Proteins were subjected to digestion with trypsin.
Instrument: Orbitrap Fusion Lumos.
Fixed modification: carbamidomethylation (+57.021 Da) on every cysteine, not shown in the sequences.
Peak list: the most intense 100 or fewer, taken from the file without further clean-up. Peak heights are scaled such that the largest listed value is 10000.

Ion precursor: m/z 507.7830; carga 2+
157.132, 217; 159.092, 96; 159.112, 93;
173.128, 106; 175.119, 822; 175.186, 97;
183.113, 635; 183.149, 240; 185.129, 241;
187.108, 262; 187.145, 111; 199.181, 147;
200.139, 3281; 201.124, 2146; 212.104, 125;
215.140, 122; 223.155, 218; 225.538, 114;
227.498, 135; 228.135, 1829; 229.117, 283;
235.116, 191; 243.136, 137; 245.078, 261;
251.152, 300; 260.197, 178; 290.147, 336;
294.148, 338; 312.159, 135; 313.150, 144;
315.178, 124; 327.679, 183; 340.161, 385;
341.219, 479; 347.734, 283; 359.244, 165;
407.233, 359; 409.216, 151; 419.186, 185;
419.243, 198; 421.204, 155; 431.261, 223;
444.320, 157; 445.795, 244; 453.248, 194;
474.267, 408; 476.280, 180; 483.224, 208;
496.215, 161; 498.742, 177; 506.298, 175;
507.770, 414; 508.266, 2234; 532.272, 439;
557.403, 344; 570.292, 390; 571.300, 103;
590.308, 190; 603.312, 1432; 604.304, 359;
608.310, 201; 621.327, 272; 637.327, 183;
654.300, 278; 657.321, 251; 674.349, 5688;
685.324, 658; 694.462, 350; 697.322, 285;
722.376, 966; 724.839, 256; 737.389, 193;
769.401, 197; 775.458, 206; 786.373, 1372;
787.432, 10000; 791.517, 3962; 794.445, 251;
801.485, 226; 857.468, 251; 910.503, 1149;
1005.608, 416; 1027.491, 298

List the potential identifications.
NIIAALEDR
ID confidence: very strong

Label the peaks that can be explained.
ion	m/z
y1	175.12
y2	290.15
y3	419.19
y4	532.27
y5	603.31
y6	674.35
y7	787.43
b2	228.14
b3	341.22
y6-NH3	657.32
a2	200.14
internal-IA	185.13
internal-LE-CO	215.14
internal-LE	243.14
internal-ED	245.08

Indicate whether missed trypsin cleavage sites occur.
No site was missed.

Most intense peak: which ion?
m/z 787.432 is identified as y7, representing the last 7 residues (IAALEDR), charge 1+.